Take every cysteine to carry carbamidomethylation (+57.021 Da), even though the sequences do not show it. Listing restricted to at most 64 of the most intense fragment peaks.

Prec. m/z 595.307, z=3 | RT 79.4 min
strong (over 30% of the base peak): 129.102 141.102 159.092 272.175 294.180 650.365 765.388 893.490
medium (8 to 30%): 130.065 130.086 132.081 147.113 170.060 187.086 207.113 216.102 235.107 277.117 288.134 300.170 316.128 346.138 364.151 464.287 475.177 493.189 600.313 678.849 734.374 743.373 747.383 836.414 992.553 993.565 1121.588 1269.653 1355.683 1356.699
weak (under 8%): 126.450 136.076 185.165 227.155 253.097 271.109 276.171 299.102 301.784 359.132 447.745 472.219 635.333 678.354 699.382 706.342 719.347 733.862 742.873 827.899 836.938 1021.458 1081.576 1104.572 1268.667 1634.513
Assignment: IWESFEVKDWGLFK (very strong, 98%)
PTMs: none
Monoisotopic mass: 1782.8981 Da
Intensity explained: 60%
Protein: Ran guanine nucleotide release factor (SMACR_05916, A0A8S8ZTW3)
Position in protein: 185-198
Taxon: Sordaria macrospora
Fragment annotation: y1 = 147.113, y2 = 294.180, y4 = 464.287, y5 = 650.365, y6 = 765.388, y7 = 893.490, y8 = 992.553, y9 = 1121.588, y10 = 1268.667, y11 = 1355.683, y11^2 = 678.354, y12^2 = 742.873, b2 = 300.170, y1-18 = 129.102, y1-17 = 130.086, y2-18 = 276.171, y6-18 = 747.383, y9-17 = 1104.572, y12-18^2 = 733.862, a2 = 272.175, internal SF-28 = 207.113, internal SF = 235.107, internal FE = 277.117, internal WE-28 = 288.134, internal WE = 316.128, internal ESF-18 = 346.138, internal DWG = 359.132, internal ESF = 364.151, internal DWGL = 472.219, internal ESFE = 493.189, immonium W = 159.092

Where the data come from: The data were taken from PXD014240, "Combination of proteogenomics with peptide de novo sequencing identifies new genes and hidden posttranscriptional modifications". Taxon: Sordaria macrospora. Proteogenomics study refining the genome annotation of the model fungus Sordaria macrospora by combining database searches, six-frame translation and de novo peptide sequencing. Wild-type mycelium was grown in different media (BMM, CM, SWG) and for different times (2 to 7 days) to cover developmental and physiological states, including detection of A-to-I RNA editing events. Conditions of this sample: strain: R19027 (wild type); genotype: wild type; genome: PRJNA391581; material: mycelium; time: 7 days; medium: BMM liquid medium; method: trypsin digestion, pH 8. Cleavage enzyme: trypsin.